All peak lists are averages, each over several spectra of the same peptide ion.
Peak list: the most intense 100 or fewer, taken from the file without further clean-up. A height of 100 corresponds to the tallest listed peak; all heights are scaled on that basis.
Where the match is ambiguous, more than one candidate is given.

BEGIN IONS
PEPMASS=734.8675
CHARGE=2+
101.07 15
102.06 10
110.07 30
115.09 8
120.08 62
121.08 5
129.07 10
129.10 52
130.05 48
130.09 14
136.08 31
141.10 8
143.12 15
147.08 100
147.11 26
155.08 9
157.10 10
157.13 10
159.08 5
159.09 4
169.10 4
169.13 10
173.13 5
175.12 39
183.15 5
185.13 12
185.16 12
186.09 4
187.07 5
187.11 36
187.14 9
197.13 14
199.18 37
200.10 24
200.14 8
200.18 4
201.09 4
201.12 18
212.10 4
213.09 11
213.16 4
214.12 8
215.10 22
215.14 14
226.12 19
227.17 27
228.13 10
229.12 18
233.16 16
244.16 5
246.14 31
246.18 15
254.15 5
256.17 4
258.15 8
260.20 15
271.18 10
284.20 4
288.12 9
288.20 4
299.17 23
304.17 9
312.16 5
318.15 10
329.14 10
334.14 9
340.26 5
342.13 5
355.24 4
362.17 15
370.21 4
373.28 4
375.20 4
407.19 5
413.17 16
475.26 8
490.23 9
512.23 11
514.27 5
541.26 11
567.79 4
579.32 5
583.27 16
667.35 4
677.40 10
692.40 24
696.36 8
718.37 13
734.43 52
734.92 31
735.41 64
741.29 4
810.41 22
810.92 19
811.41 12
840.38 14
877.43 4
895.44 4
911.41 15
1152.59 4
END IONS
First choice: DVNPDEAVAIGAAVQ [high, 99%]
Mods: none
Chemical formula: C62H101N17O24
Matched intensity: 30%
Bond coverage: 7 of 14
Taxon: Escherichia coli
Order taken from the database: D1-V2, P4-A7, I10-A13
Ions assigned: 147.08 y1, 246.14 y2, 215.10 b2, 329.14 b3, 741.29 b7, 840.38 b8, 911.41 b9, 129.07 y1-H2O, 130.05 y1-NH3, 228.13 y2-H2O, 229.12 y2-NH3, 299.17 y3-H2O, 370.21 y4-H2O, 187.11 a2, 200.10 int. GAA, 284.20 int. VAI, 342.13 int. PDE, 355.24 int. AVAI, 413.17 int. PDEA, 512.23 int. PDEAV, 583.27 int. PDEAVA, 101.07 Imm-Q, 102.06 Imm-E

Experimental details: organism=Escherichia coli. Fragmentation by HCD.